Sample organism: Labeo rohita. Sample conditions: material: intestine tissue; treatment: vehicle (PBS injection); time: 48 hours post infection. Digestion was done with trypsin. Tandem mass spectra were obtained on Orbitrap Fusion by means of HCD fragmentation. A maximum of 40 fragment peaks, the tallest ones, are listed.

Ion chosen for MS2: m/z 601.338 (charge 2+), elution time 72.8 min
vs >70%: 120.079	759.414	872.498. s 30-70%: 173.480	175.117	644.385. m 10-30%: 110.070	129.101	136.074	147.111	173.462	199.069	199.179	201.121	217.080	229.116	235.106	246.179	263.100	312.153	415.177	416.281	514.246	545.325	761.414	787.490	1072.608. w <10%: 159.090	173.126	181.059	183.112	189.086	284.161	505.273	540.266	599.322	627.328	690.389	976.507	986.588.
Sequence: ESIIDVEAVVK (prob. 99%)
PTMs: none | Molecular formula: C53H92N12O19 | Monoisotopic mass: 1200.6602 Da | Explained intensity: 53% | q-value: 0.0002 | Precursor neutral mass: 1200.661 Da | Residues the ladder does not order: A8-V9
Peaks accounted for:
mz,ion
147.111,y1 +K
246.179,y2 +V
416.281,y4 +AV
545.325,y5 +E
644.385,y6 +V
759.414,y7 +D
872.498,y8 +I
1072.608,y10 +SI
217.080,b2 +ES
129.101,y1-H2O
199.069,b2-H2O
312.153,b3-H2O
540.266,b5-H2O
189.086,a2
173.126,int(SI-CO)
183.112,int(SI-H2O)
201.121,int(SI)
229.116,int(ID)
415.177,int(DVEA)